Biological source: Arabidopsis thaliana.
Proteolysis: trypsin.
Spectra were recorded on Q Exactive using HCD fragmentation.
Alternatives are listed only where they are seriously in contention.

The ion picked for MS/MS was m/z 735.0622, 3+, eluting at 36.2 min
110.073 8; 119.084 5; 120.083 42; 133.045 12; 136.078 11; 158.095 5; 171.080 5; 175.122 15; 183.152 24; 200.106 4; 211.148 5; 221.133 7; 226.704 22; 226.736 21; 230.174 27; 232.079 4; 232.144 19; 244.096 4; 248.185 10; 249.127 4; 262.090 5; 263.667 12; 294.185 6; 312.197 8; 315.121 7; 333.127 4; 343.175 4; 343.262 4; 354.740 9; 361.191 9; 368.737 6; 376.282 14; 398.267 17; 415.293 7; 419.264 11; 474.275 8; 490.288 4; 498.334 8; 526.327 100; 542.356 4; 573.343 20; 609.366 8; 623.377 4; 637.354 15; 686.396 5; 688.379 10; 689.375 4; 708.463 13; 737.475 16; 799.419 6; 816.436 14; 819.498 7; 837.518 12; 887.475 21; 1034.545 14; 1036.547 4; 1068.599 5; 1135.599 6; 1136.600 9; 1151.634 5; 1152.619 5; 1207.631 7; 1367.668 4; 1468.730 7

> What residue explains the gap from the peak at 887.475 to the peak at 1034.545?
Peak-to-peak difference 147.070; matches phenylalanine (F), residue mass 147.068.

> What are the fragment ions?
175.122 -> y1; 232.144 -> y2; 361.191 -> y3; 474.275 -> y4; 573.343 -> y5; 688.379 -> y6; 816.436 -> y7; 887.475 -> y8; 1034.545 -> y9; 1135.599 -> y10; 398.267 -> b2; 526.327 -> b3; 623.377 -> b4; 837.518 -> b6; 1068.599 -> b8; 158.095 -> y1-NH3; 343.175 -> y3-H2O; 799.419 -> y7-NH3; 819.498 -> b6-H2O; 1151.634 -> b9-H2O; 1152.619 -> b9-NH3; 498.334 -> a3; 183.152 -> int(PI-CO); 200.106 -> int(AQ); 211.148 -> int(PI); 221.133 -> int(TF-CO); 232.079 -> int(C[Carbamidomethyl]A); 244.096 -> int(QD); 249.127 -> int(TF); 262.090 -> int(TC[Carbamidomethyl]); 294.185 -> int(PIT-H2O); 312.197 -> int(PIT); 315.121 -> int(TC[Carbamidomethyl]A-H2O); 333.127 -> int(TC[Carbamidomethyl]A); 120.083 -> imm(F); 133.045 -> imm(C(cam)); 230.174 -> cleaved tag; 689.375 -> y6 isotope

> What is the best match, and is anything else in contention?
* [TMT6plex]-PAQPITC[Carbamidomethyl]ATFAQDVLEGR, 99%

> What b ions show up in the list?
b2, b3, b4, b6 and b8.

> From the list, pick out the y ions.
y1, y2, y3, y4, y5, y6, y7, y8, y9 and y10.

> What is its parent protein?
PP2A regulatory subunit TAP46 (TAP46, Q8LDQ4), residues 261 to 278; the same sequence is also encoded elsewhere (other genes: 3).